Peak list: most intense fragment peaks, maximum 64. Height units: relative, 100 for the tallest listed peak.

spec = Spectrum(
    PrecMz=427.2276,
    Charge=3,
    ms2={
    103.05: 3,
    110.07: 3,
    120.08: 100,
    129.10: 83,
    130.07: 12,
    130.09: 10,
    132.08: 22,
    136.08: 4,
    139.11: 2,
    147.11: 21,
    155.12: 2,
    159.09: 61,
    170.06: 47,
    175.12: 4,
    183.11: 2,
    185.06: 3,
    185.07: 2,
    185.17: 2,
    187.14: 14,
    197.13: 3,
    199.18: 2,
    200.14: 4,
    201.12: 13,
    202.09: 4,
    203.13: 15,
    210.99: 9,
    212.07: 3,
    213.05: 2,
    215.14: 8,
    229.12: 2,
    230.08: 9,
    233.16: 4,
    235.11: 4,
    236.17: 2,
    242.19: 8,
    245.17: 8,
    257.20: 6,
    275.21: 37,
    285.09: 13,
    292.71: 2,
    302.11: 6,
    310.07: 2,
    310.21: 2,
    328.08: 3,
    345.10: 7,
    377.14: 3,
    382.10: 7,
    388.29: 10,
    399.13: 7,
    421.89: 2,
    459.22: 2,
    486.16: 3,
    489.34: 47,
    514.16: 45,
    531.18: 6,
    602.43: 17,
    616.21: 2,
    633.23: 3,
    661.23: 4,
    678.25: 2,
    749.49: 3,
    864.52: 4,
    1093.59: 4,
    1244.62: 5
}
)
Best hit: WDNDFLTIKK, very strong
PTMs: none; Elemental formula: C60H90N14O17; Calculated mass: 1278.6608 Da; Precursor error: +0.1 ppm; Share of listed intensity explained: 71%; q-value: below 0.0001; Protein match: scyllo-inositol 2-dehydrogenase (NADP(+)) IolW (iolW, O32223); Position in protein: 135-144; Neutral mass: 1278.661 Da
Assignments: {"y1 +K": 147.11, "y2 +K": 275.21, "y3 +I": 388.29, "y4 +T": 489.34, "y4²⁺": 245.17, "y5 +L": 602.43, "y6 +F": 749.49, "y7 +D": 864.52, "y9 +DN": 1093.59, "b2 +WD": 302.11, "b4 +ND": 531.18, "b5 +F": 678.25, "y1-H2O": 129.10, "y1-NH3": 130.09, "y2-H2O": 257.20, "y4-H2O²⁺": 236.17, "y5-H2O²⁺": 292.71, "b3-NH3": 399.13, "b4-NH3": 514.16, "b5-NH3": 661.23, "internal LT-CO": 187.14, "internal LT-H2O": 197.13, "internal LT": 215.14, "internal DN": 230.08, "internal IK": 242.19, "internal DND": 345.10, "internal NDF": 377.14, "immonium F": 120.08, "immonium W": 159.09}

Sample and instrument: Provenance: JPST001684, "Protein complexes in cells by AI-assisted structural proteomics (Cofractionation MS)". Sample from Bacillus subtilis subsp. subtilis str. 168. The sample: strain: 168. The protease here was trypsin. Measured on Q Exactive.